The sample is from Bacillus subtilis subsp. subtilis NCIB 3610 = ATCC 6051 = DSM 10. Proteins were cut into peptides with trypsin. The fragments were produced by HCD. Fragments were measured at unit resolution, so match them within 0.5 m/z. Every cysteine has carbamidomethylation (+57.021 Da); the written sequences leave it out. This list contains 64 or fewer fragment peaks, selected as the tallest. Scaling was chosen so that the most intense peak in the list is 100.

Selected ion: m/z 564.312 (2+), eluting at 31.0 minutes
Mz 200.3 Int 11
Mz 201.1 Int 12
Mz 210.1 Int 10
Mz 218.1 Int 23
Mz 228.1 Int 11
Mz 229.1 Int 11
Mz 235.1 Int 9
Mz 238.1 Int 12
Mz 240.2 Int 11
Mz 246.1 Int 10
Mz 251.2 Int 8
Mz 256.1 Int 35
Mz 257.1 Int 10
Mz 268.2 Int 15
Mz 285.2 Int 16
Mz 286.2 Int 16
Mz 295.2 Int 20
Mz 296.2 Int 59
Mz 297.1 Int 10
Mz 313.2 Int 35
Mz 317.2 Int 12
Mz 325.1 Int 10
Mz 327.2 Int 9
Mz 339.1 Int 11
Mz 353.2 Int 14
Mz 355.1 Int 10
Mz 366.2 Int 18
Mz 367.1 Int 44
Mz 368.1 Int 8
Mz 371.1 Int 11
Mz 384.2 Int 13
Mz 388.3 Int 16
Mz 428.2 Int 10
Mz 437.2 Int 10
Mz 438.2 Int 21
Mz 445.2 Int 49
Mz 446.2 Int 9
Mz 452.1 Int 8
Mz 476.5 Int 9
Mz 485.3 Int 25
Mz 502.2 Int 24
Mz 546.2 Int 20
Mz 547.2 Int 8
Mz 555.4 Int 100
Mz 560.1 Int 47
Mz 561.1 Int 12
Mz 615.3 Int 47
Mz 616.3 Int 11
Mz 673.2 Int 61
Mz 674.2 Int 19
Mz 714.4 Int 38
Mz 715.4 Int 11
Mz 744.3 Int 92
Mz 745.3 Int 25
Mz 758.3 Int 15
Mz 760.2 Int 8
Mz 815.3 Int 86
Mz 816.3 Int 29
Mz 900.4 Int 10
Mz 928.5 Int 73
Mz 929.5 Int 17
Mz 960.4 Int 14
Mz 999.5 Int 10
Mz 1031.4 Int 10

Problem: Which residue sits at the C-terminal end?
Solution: Arginine, symbol R.

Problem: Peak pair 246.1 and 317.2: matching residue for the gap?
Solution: They sit 71.1 apart, and that matches alanine (A) (residue mass 71.0).

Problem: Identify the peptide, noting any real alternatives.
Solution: QALAALDQAAR [high, 99%]

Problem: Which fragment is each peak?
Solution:
y2-H2O	228.1
y2	246.1
a3	285.2
b3-H2O	295.2
b3-NH3	296.2
b3	313.2
y3	317.2
b4-H2O	366.2
b4-NH3	367.1
b4-NH3 isotope	368.1
b4	384.2
y4-NH3	428.2
b5-H2O	437.2
b5-NH3	438.2
y4	445.2
y4 isotope	446.2
prec-H2O++	555.4
y5	560.1
y5 isotope	561.1
y6	673.2
y6 isotope	674.2
y7	744.3
y7 isotope	745.3
y8	815.3
y8 isotope	816.3
y9	928.5
y9 isotope	929.5
y10	999.5

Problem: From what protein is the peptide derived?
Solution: Uncharacterized N-acetyltransferase YycN (yycN, O32293), residues 108 to 118.

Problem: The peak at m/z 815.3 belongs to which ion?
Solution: m/z 815.3 is due to y8, that is, the last 8 residues (AALDQAAR), charge 1+.

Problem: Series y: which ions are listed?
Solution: y2, y3, y4, y5, y6, y7, y8, y9 and y10.

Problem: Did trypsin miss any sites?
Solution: Count: 0.